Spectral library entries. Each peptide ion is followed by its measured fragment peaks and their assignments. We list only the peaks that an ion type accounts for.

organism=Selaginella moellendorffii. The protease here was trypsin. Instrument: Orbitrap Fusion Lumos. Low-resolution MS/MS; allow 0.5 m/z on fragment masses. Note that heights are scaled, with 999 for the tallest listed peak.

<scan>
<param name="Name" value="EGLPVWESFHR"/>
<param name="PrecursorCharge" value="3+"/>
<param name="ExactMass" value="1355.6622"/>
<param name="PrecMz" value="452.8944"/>
<mass>282.19 338.37 353.46 379.31 431.49 478.39 479.37 480.98 529.61 586.16</mass>
<h>101 140 566 38 553 176 42 191 999 61</h>
<ion>"b3-H2O" "y5 2+" "y8 3+" "b4-H2O" "y6 2+" "b5-H2O" "b5-H2O isotope" "y7 2+" "y8 2+" "y9 2+"</ion>
</scan>
Confidence: 0.99

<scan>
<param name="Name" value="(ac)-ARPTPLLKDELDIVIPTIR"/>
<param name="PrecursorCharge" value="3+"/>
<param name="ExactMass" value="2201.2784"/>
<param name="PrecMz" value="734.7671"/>
<mass>468.36 486.43 487.45 518.08 582.49 599.51 600.41 639.01 678.51 679.52 696.74 698.61 699.67 706.80 791.70 792.65 811.72 812.76 859.34 919.81 926.80 927.88 1039.95 1040.85 1163.87</mass>
<h>272 684 189 171 179 483 150 146 264 148 971 942 352 138 999 406 530 182 302 122 772 316 291 140 107</h>
<ion>"b4" "y4" "y4 isotope" "b9 2+" "b10 2+ or y5-NH3" "y5" "y5 isotope" "b11 2+" "b6" "b6 isotope" "b12 2+" "y6" "y6 isotope" "y12 2+" "b7" "b7 isotope" "y7" "y7 isotope" "b15 2+" "b8" "y8" "y8 isotope" "y9" "y9 isotope" "b10"</ion>
</scan>
Confidence: 0.99